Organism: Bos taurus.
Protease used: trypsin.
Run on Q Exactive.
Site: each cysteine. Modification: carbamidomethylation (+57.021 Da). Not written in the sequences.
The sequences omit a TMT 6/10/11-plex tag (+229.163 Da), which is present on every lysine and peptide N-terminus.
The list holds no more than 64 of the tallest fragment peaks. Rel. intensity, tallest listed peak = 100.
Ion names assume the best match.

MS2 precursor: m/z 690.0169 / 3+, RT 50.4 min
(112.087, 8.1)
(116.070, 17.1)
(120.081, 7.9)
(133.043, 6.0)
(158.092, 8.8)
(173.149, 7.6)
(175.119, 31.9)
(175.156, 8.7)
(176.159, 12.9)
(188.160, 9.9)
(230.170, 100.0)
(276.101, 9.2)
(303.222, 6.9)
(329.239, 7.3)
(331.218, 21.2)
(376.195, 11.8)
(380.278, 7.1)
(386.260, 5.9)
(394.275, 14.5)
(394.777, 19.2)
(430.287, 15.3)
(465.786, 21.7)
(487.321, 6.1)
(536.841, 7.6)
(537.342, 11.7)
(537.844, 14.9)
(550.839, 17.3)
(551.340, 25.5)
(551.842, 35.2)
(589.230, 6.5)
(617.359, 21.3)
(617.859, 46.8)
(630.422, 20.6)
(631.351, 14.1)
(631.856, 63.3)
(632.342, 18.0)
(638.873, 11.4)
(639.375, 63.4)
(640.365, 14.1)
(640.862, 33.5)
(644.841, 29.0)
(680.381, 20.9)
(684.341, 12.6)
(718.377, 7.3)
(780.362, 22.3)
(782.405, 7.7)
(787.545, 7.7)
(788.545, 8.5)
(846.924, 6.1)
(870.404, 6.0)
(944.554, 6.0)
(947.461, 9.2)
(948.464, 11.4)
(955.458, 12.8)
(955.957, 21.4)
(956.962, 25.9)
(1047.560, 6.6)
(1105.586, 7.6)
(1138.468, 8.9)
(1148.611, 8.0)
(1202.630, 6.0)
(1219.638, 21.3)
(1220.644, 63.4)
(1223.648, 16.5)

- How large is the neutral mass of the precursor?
  It comes to 2067.029 Da, via (m/z − 1.00728) × 3.

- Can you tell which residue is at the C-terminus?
  Arginine (R)

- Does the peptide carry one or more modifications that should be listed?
  No, there is none to report.

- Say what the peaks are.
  {"175.119": "y1 +R", "376.195": "y3 +SN", "780.362": "y6 +FQE", "1138.468": "y9 +NED", "870.404": "y12^2 +EKD", "329.239": "b1 +V", "465.786": "b4^2 +EKD", "644.841": "b7^2 +NED", "718.377": "b8^2 +F", "782.405": "b9^2 +Q", "846.924": "b10^2 +E", "947.461": "b12^2 +SN", "158.092": "y1-NH3", "430.287": "a2", "787.545": "a3", "684.341": "parent-NH3^3", "112.087": "immonium R-NH3", "120.081": "immonium F", "230.170": "whole tag"}

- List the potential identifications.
  VEKDNEDFQESNR - 99%

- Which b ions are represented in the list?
  b1, b4, b7, b8, b9, b10 and b12.